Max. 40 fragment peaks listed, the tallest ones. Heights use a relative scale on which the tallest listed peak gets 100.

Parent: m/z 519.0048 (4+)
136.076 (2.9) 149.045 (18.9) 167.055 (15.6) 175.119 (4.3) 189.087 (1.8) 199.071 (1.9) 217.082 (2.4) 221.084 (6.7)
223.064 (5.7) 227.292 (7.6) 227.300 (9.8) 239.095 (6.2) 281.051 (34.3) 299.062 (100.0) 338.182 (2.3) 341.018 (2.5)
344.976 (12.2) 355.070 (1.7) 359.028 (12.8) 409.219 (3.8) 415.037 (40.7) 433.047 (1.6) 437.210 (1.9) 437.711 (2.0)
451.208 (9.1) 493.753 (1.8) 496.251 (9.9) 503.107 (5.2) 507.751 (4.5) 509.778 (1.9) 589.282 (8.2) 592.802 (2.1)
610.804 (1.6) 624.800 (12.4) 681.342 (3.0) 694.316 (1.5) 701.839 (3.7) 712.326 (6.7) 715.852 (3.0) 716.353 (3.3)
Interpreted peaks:
m/z 175.119: y1 +R
m/z 338.182: y2 +Y
m/z 409.219: y3 +A
m/z 496.251: y4 +S
m/z 712.326: y6 +SE
m/z 451.208: b7²⁺
m/z 507.751: b8²⁺ +I
m/z 589.282: b9²⁺ +Y
m/z 624.800: b10²⁺ +A
m/z 681.342: b11²⁺ +I
m/z 694.316: y6-H2O
m/z 715.852: b12-H2O²⁺
m/z 136.076: imm Y
m/z 716.353: b12-H2O²⁺+i
Call: RHEM[Oxidation]PPHIYAISESAYR
Estimated confidence: 0.99
Modifications: oxidation on M4; Calculated monoisotopic mass: 2071.9898 Da; Precursor mass error: +0.1 ppm; Intensity explained: 20%; Protein: Myosin-10 (MYH10, P35580); Protein positions: 147-163; Taxon: Homo sapiens; Measured neutral mass: 2071.990 Da

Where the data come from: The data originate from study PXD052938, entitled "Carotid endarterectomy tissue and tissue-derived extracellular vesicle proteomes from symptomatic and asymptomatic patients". Derived from Homo sapiens. Tissue was pulverised and extracted in RIPA buffer. EVs were isolated by collagenase digestion, size exclusion chromatography and density gradient ultracentrifugation. Digestion used the PreOmics iST kit (Lys-C/trypsin). Label-free LC-MS/MS was run on an Orbitrap Exploris 480. The protease here was trypsin. Spectra were acquired by HCD fragmentation; the instrument was Orbitrap Exploris 480.